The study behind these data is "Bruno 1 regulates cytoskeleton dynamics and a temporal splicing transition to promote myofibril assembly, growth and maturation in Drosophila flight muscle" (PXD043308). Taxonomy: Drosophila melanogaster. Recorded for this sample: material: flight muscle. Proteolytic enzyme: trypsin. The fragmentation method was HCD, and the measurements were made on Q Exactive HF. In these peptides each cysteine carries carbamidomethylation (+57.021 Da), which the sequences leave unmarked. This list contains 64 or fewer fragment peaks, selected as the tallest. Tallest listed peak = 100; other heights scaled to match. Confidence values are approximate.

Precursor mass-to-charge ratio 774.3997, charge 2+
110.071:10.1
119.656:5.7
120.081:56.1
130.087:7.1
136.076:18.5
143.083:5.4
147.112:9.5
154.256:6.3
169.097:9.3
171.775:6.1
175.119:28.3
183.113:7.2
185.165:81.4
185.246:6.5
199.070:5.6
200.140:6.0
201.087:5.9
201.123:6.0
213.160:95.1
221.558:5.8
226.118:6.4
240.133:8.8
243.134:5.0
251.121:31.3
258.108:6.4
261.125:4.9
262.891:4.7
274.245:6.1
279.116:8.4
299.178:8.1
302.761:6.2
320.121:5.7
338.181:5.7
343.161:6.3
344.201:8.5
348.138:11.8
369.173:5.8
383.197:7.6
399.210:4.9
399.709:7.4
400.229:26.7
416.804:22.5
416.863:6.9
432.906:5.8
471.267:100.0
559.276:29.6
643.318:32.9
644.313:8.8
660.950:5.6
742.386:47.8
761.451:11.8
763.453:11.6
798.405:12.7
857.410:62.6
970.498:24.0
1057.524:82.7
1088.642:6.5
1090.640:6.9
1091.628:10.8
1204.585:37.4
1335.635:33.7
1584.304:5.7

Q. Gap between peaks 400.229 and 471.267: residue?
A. A difference of 71.038 is observed; it matches alanine (A), residue mass 71.037.

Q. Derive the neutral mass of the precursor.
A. Evaluating 2 × (m/z − 1.00728) gives 1546.785 Da.

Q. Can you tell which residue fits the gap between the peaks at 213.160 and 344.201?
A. Gap 131.041: methionine (M), residue mass 131.040.

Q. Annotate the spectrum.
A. 175.119 y1 +R, 400.229 y3 +PQ, 471.267 y4 +A, 643.318 y6 +GD, 742.386 y7 +V, 857.410 y8 +D, 970.498 y9 +I, 1057.524 y10 +S, 1204.585 y11 +F, 1335.635 y12 +M, 213.160 b2 +LV, 344.201 b3 +M, 185.165 a2, 169.097 int. AP, 183.113 int. SI-H2O, 201.123 int. SI, 226.118 int. PQ, 251.121 int. MF-CO, 279.116 int. MF, 343.161 int. VGDA, 120.081 Imm-F

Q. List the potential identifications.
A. LVMFSIDVGDAPQR (99%)

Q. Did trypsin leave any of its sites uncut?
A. No missed sites.

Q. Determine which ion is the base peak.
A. At m/z 471.267: y4, corresponding to the last 4 residues (APQR), charge 1+.

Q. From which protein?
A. CHOp24, isoform A (CHOp24, Q9W4K0), residues 109 to 122.